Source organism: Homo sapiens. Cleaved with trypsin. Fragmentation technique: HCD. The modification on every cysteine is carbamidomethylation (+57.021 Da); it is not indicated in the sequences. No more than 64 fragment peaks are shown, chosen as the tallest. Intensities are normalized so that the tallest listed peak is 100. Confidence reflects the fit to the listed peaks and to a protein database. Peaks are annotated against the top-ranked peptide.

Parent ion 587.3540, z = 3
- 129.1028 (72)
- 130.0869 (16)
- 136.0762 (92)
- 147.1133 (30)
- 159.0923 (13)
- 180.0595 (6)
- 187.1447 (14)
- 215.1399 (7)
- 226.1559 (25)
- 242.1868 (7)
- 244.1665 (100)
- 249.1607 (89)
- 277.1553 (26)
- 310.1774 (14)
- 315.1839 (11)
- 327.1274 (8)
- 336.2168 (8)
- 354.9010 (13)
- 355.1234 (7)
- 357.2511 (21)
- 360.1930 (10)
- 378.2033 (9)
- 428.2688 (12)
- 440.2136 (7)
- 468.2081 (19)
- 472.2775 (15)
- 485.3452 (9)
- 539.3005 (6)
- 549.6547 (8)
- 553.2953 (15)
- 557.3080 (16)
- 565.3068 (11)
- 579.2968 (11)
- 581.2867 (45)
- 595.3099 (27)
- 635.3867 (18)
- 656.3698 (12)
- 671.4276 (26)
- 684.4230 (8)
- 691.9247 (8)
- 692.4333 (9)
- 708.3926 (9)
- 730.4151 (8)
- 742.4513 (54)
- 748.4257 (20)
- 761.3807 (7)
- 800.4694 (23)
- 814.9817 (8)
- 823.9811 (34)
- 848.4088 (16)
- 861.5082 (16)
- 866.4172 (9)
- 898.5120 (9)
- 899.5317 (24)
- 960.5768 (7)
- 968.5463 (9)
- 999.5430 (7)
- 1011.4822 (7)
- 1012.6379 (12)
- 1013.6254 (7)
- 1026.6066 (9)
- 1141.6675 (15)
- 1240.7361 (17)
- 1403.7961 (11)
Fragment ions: 147.1133 [y1]; 244.1665 [y2]; 357.2511 [y3]; 485.3452 [y4]; 671.4276 [y5]; 336.2168 [y5++]; 800.4694 [y6]; 899.5317 [y7]; 1141.6675 [y9]; 635.3867 [y10++]; 691.9247 [y11++]; 742.4513 [y12++]; 823.9811 [y13++]; 549.6547 [y13+++]; 277.1553 [b2]; 378.2033 [b3]; 748.4257 [b6]; 861.5082 [b7]; 960.5768 [b8]; 1403.7961 [b11]; 129.1028 [y1-H2O]; 130.0869 [y1-NH3]; 226.1559 [y2-H2O]; 814.9817 [y13-H2O++]; 360.1930 [b3-H2O]; 730.4151 [b6-H2O]; 472.2775 [b8-NH3++]; 249.1607 [a2]; 187.1447 [TL-CO internal]; 215.1399 [TL internal]; 242.1868 [LK internal]; 315.1839 [WK internal]; 428.2688 [WKI internal]; 557.3080 [EWKI internal]; 136.0762 [imm. Y]; 159.0923 [imm. W]
Proposed sequence: IYTLKEIVEWKIPK
Chance of being right: 0.99
Lower-ranked matches: none close
Formula: C86H138N18O21
Monoisotopic mass: 1759.0284 Da
Precursor mass error: +6.7 ppm
Organism: Homo sapiens
Precursor neutral mass: 1759.040 Da